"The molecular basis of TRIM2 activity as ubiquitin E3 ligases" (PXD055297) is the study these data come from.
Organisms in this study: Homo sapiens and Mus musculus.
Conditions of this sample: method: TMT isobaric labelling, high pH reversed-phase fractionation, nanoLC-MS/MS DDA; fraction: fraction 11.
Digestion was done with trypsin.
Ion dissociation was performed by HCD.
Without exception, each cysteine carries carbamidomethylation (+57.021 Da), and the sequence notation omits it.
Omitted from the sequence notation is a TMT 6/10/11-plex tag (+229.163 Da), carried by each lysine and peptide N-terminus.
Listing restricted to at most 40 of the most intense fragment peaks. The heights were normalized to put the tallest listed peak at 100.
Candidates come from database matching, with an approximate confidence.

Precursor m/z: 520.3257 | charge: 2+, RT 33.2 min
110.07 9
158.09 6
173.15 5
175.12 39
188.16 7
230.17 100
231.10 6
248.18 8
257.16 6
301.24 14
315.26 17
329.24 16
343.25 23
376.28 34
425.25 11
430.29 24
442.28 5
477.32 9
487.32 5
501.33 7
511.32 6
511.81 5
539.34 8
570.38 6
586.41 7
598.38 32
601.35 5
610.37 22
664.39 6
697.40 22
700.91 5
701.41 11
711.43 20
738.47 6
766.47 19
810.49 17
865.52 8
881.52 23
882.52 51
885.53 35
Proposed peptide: LSPAPAVR
Match confidence: almost certain
Chemical formula: C44[13C]4H83N12[15N]O12
Calculated mass: 1038.6389 Da
Precursor error: -1.9 ppm
Intensity explained: 52%
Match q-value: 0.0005
Taxon: Mus musculus
Precursor neutral mass: 1038.637 Da
Residues whose order the peaks leave open: P5-A6
Ion assignments: 175.12 y1 | 442.28 y4 | 257.16 y5^2+ | 610.37 y6 | 697.40 y7 | 343.25 b1 | 430.29 b2 | 598.38 b4 | 766.47 b6 | 158.09 y1-17 | 425.25 y4-17 | 315.26 a1 | 570.38 a4 | 738.47 a6 | 511.32 prec-18^2+ | 511.81 prec-17^2+ | 230.17 cleaved tag